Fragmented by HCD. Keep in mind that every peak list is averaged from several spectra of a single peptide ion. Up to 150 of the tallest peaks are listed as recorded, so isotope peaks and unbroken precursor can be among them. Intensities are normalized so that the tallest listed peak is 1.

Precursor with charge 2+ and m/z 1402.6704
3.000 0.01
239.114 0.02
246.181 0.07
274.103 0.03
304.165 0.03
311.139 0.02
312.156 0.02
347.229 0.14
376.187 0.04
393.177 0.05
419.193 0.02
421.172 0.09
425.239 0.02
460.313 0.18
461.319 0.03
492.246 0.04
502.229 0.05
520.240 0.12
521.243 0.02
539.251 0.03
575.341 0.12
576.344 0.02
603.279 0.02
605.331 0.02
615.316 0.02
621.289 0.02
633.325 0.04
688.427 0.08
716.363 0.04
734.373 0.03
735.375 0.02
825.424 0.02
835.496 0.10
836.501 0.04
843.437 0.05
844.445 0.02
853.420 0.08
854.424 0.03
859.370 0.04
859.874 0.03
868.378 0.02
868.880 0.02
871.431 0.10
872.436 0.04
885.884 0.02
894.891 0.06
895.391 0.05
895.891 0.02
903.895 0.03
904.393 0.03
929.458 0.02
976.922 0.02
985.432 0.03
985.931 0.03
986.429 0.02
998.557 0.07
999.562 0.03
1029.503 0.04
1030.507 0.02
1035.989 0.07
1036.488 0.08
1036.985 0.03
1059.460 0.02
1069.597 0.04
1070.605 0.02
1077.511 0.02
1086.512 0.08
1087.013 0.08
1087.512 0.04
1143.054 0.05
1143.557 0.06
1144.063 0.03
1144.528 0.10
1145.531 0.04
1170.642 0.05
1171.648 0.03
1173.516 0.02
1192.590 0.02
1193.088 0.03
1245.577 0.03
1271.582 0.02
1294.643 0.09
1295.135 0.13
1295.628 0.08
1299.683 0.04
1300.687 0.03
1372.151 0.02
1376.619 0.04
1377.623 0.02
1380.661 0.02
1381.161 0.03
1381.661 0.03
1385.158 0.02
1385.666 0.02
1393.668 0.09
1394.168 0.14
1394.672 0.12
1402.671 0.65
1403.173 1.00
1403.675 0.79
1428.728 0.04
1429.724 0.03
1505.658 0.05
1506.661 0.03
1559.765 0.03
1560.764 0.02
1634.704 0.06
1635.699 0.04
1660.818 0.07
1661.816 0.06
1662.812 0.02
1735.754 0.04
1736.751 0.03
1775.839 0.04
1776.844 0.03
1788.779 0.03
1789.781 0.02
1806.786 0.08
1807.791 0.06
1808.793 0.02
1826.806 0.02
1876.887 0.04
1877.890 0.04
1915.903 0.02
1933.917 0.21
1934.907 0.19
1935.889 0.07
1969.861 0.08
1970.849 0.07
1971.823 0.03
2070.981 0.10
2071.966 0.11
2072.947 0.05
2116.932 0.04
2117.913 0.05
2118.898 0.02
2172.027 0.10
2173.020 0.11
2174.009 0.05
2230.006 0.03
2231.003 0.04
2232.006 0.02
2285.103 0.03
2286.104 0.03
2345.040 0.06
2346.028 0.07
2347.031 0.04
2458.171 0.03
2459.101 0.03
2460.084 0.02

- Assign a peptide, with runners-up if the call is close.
  TDGFVITHGTDTMEETAYFLDLTVK
P(correct): 99%

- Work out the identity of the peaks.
  * 239.114 = int. TH
* 246.181 = y2
* 274.103 = b3
* 304.165 = int. GFV
* 311.139 = int. YF
* 347.229 = y3
* 376.187 = int. FLD
* 393.177 = a4
* 419.193 = int. DGFV
* 421.172 = b4
* 460.313 = y4
* 461.319 = y4 isotope
* 492.246 = a5
* 502.229 = b5-H2O
* 520.240 = b5
* 521.243 = b5 isotope
* 539.251 = int. YFLD
* 575.341 = y5
* 576.344 = y5 isotope
* 605.331 = a6
* 615.316 = b6-H2O
* 633.325 = b6
* 688.427 = y6
* 716.363 = b7-H2O
* 734.373 = b7
* 735.375 = b7 isotope
* 835.496 = y7
* 836.501 = y7 isotope
* 843.437 = a8
* 844.445 = a8 isotope
* 853.420 = b8-H2O
* 854.424 = b8-H2O isotope
* 859.370 = b16-H2O^2+
* 859.874 = b16-H2O^2+ isotope
* 868.378 = b16^2+
* 868.880 = b16^2+ isotope
* 871.431 = b8
* 872.436 = b8 isotope
* 894.891 = b17-H2O^2+
* 895.391 = b17-H2O^2+ isotope
* 895.891 = b17-H2O^2+ 2nd isotope
* 903.895 = b17^2+
* 904.393 = b17^2+ isotope
* 985.432 = b18^2+
* 985.931 = b18^2+ isotope
* 986.429 = b18^2+ 2nd isotope
* 998.557 = y8
* 999.562 = y8 isotope
* 1029.503 = b10
* 1030.507 = b10 isotope
* 1035.989 = y18^2+
* 1036.488 = y18^2+ isotope
* 1036.985 = y18^2+ 2nd isotope
* 1069.597 = y9
* 1070.605 = y9 isotope
* 1077.511 = y19-H2O^2+
* 1086.512 = y19^2+
* 1087.013 = y19^2+ isotope
* 1087.512 = y19^2+ 2nd isotope
* 1143.054 = y20^2+
* 1143.557 = y20^2+ isotope
* 1144.063 = y20^2+ 2nd isotope
* 1144.528 = b11
* 1145.531 = b11 isotope
* 1170.642 = y10
* 1171.648 = y10 isotope
* 1192.590 = y21^2+
* 1193.088 = y21^2+ isotope
* 1245.577 = b12
* 1294.643 = y23^2+
* 1295.135 = y23^2+ isotope
* 1295.628 = y23^2+ 2nd isotope
* 1299.683 = y11
* 1300.687 = y11 isotope
* 1376.619 = b13
* 1377.623 = b13 isotope
* 1393.668 = parent-H2O^2+
* 1394.168 = parent-H2O^2+ isotope
* 1394.672 = parent-H2O^2+ 2nd isotope
* 1402.671 = parent^2+
* 1403.173 = parent^2+ isotope
* 1403.675 = parent^2+ 2nd isotope
* 1428.728 = y12
* 1429.724 = y12 isotope
* 1505.658 = b14
* 1506.661 = b14 isotope
* 1559.765 = y13
* 1560.764 = y13 isotope
* 1634.704 = b15
* 1635.699 = b15 isotope
* 1660.818 = y14
* 1661.816 = y14 isotope
* 1662.812 = y14 2nd isotope
* 1735.754 = b16
* 1736.751 = b16 isotope
* 1775.839 = y15
* 1776.844 = y15 isotope
* 1788.779 = b17-H2O
* 1789.781 = b17-H2O isotope
* 1806.786 = b17
* 1807.791 = b17 isotope
* 1808.793 = b17 2nd isotope
* 1876.887 = y16
* 1877.890 = y16 isotope
* 1915.903 = y17-H2O
* 1933.917 = y17
* 1934.907 = y17 isotope
* 1935.889 = y17 2nd isotope
* 1969.861 = b18
* 1970.849 = b18 isotope
* 1971.823 = b18 2nd isotope
* 2070.981 = y18
* 2071.966 = y18 isotope
* 2072.947 = y18 2nd isotope
* 2116.932 = b19
* 2117.913 = b19 isotope
* 2118.898 = b19 2nd isotope
* 2172.027 = y19
* 2173.020 = y19 isotope
* 2174.009 = y19 2nd isotope
* 2230.006 = b20
* 2231.003 = b20 isotope
* 2232.006 = b20 2nd isotope
* 2285.103 = y20
* 2286.104 = y20 isotope
* 2345.040 = b21
* 2346.028 = b21 isotope
* 2347.031 = b21 2nd isotope

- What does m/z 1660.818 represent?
  The annotation at m/z 1660.818 is y14, which stands for the last 14 residues (TMEETAYFLDLTVK), charge 1+.

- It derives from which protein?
  L-asparaginase 2 (ansB, P00805), residues 102 to 126.

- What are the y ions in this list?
  y2, y3, y4, y5, y6, y7, y8, y9, y10, y11, y12, y13, y14, y15, y16, y17, y18, y19, y20, y21 and y23.

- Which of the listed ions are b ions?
  b3, b4, b5, b6, b7, b8, b10, b11, b12, b13, b14, b15, b16, b17, b18, b19, b20 and b21.